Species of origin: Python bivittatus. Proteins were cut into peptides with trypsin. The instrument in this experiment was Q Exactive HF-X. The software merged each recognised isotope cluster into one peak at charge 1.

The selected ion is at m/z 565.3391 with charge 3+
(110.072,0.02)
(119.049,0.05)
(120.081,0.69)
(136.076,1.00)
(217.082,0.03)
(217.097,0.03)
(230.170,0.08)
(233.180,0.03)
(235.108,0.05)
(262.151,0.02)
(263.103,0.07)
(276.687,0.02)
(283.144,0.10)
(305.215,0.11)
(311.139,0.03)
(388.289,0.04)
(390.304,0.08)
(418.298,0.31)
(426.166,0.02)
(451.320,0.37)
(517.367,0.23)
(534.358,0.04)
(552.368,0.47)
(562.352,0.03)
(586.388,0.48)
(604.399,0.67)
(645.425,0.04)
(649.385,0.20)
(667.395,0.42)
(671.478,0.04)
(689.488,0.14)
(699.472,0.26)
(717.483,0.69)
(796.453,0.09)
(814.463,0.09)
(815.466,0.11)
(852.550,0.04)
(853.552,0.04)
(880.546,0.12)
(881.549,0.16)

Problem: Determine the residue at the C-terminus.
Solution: That is lysine (K).

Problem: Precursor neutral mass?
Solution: A neutral mass of 1692.995 Da follows from (m/z − 1.00728) × 3.

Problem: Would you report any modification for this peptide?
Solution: Reportable modification: yes; a TMTpro tag on the N-terminus and a TMTpro tag on K9.

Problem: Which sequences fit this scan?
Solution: [+304.2071]-LVSLYFDTK[+304.2071], probability 0.99

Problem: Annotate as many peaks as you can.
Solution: Imm-F 120.081 | Imm-Y 136.076 | internal DT 217.082 | internal FD-CO 235.108 | internal FD 263.103 | y2 2+ 276.687 | internal YF-CO 283.144 | tag ion 305.215 | internal YF 311.139 | a1 390.304 | b1 418.298 | internal YFD 426.166 | y1 451.320 | b2 517.367 | y2-H2O 534.358 | y2 552.368 | b3-H2O 586.388 | b3 604.399 | y3-H2O 649.385 | y3 667.395 | a4 689.488 | b4-H2O 699.472 | b4 717.483 | y4-H2O 796.453 | y4 814.463 | a5 852.550 | a5 iso1 853.552 | b5 880.546

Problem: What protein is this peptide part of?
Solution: 26S proteasome non-ATPase regulatory subunit 11 (PSMD11, A0A9F2Q306), residues 133 to 141.

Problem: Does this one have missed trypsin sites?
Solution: Missed cleavages: none.

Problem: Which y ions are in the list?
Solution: y1, y2, y3 and y4.

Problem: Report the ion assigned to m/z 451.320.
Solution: Ion y1 is the peak at m/z 451.320: the last residue (K), charge 1+.